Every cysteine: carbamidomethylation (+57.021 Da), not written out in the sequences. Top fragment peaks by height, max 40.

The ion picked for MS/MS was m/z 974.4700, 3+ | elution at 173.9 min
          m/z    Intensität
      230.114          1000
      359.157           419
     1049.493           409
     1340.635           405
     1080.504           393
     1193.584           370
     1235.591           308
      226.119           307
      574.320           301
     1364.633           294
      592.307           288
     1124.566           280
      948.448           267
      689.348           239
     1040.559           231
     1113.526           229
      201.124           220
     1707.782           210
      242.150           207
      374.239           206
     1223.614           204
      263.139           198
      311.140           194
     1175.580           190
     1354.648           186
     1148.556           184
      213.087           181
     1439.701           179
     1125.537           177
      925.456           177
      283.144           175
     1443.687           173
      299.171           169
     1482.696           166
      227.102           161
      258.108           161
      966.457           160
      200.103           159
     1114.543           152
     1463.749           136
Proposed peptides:
1. TQEPTQQHFSVAQVFLNNYDAENKL [0.90]
Formula: C129H193N35O43; Theoretical neutral mass: 2920.3991 Da; Mass error: -3.8 ppm; From protein: Myeloblastin (PRTN3, P24158); Location: 92-116; Species: Homo sapiens; Precursor neutral mass: 2920.388 Da; Order taken from the database: T1-Q2, P4-A12, N18-Y19, A21-E22, N23-L25
Fragment assignments: 200.103 AQ internal, 213.087 b2-NH3, 227.102 EP internal, 230.114 b2, 258.108 QE internal, 299.171 VAQ internal, 359.157 b3, 374.239 y3, 574.320 y5, 689.348 y6, 948.448 y8-H2O, 966.457 y8, 1080.504 y9, 1175.580 y10-H2O, 1193.584 y10, 1340.635 y11, 1354.648 b12, 1439.701 y12, 1482.696 b13

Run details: Sample source (organism): Homo sapiens. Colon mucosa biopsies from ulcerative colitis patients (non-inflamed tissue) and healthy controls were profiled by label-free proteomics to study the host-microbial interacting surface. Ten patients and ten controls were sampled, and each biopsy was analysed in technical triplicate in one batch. Experimental condition: material: colon mucosa biopsy (sigmoid); clinical group: ulcerative colitis (non-inflamed tissue); method: nanoLC C18, Q Exactive Plus, positive DDA, label-free. Peptides were fragmented with HCD.